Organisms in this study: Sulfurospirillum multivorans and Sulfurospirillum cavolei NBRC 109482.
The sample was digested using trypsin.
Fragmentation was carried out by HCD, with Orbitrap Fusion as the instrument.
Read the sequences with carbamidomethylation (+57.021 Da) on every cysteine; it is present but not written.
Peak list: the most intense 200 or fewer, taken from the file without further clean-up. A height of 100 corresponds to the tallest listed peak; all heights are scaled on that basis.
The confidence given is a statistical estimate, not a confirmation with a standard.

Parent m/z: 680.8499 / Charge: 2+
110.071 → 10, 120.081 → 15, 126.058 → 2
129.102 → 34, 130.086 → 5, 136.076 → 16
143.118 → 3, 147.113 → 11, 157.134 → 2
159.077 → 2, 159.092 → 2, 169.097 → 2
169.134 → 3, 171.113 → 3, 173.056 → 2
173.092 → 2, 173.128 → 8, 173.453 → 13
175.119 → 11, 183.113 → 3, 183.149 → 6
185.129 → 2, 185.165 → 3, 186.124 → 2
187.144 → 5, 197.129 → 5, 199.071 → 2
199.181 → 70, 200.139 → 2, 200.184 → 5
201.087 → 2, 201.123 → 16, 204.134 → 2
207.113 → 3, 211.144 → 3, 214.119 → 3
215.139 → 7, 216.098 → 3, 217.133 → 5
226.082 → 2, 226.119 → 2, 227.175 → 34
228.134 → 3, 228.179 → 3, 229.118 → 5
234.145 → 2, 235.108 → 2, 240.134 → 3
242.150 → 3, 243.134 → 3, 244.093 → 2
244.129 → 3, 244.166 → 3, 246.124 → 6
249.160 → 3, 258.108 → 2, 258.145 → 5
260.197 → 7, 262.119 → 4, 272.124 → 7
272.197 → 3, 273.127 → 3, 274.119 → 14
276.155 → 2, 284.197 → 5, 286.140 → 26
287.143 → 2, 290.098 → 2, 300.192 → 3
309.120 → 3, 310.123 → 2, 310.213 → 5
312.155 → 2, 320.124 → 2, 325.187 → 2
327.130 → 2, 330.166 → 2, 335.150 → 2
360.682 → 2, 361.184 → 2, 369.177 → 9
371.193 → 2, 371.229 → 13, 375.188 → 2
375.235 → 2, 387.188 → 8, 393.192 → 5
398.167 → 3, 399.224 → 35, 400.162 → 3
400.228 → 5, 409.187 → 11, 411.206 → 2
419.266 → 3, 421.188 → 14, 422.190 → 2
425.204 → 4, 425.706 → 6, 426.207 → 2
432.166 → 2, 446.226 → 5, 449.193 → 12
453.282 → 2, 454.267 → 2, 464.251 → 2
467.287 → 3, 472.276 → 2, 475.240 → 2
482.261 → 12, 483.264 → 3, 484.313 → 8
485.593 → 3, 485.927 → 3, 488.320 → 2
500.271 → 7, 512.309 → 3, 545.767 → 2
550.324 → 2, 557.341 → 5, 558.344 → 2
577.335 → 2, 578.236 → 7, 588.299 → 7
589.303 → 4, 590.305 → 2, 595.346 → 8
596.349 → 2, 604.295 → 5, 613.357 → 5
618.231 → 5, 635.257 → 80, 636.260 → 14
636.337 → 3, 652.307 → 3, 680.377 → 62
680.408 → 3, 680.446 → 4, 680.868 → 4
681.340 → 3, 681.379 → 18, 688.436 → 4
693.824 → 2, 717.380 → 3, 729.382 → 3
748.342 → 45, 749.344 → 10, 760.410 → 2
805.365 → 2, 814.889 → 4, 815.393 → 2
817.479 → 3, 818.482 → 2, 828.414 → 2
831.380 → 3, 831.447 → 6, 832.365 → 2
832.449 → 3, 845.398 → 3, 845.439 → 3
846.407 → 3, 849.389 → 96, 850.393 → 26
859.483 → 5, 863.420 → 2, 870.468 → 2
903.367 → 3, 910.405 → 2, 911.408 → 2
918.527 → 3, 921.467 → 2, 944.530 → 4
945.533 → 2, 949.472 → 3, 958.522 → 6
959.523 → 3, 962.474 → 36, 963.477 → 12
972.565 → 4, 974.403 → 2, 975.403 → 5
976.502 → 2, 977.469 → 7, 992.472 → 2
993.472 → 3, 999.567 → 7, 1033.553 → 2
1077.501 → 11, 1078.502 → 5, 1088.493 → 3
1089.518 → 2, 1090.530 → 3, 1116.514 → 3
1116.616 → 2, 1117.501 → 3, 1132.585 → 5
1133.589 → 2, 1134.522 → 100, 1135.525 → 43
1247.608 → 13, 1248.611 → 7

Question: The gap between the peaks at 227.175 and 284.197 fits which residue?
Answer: The separation is 57.022, consistent with glycine (G) at residue mass 57.021.

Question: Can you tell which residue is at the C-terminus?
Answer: Arginine, i.e. R.

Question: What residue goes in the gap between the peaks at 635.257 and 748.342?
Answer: The separation is 113.085, consistent with leucine or isoleucine (L/I) at residue mass 113.084.

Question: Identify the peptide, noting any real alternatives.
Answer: ILGDITIGENCR (almost certain)

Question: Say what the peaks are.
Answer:
m/z 175.12: y1
m/z 335.15: y2
m/z 449.19: y3
m/z 578.24: y4
m/z 635.26: y5
m/z 748.34: y6
m/z 849.39: y7
m/z 962.47: y8
m/z 1077.50: y9
m/z 1134.52: y10
m/z 1247.61: y11
m/z 227.18: b2
m/z 284.20: b3
m/z 399.22: b4
m/z 512.31: b5
m/z 613.36: b6
m/z 432.17: y3-NH3
m/z 618.23: y5-NH3
m/z 831.38: y7-H2O
m/z 832.37: y7-NH3
m/z 1116.51: y10-H2O
m/z 1117.50: y10-NH3
m/z 595.35: b6-H2O
m/z 199.18: a2
m/z 371.23: a4
m/z 484.31: a5
m/z 143.12: internal-LG-CO
m/z 171.11: internal-LG
m/z 173.06: internal-GD
m/z 187.14: internal-IT-CO
m/z 197.13: internal-IT-H2O
m/z 201.12: internal-DI-CO
m/z 215.14: internal-IT
m/z 216.10: internal-EN-CO
m/z 226.08: internal-EN-H2O
m/z 229.12: internal-DI
m/z 244.09: internal-EN
m/z 286.14: internal-LGD
m/z 312.16: internal-DIT-H2O
m/z 330.17: internal-DIT
m/z 387.19: internal-GDIT
m/z 200.18: a2 iso1
m/z 228.18: b2 iso1
m/z 287.14: internal-LGD iso1
m/z 400.23: b4 iso1
m/z 596.35: b6-H2O iso1
m/z 636.26: y5 iso1
m/z 749.34: y6 iso1
m/z 850.39: y7 iso1
m/z 963.48: y8 iso1
m/z 1078.50: y9 iso1
m/z 1135.53: y10 iso1
m/z 1248.61: y11 iso1
Likely interfering peptide: FAHLNHEVPFGAEPSQEK/3 at m/z 679.67, with y1 147.11, y2 276.16, y5 588.30, y8 845.40, y9 992.47, y10 1089.52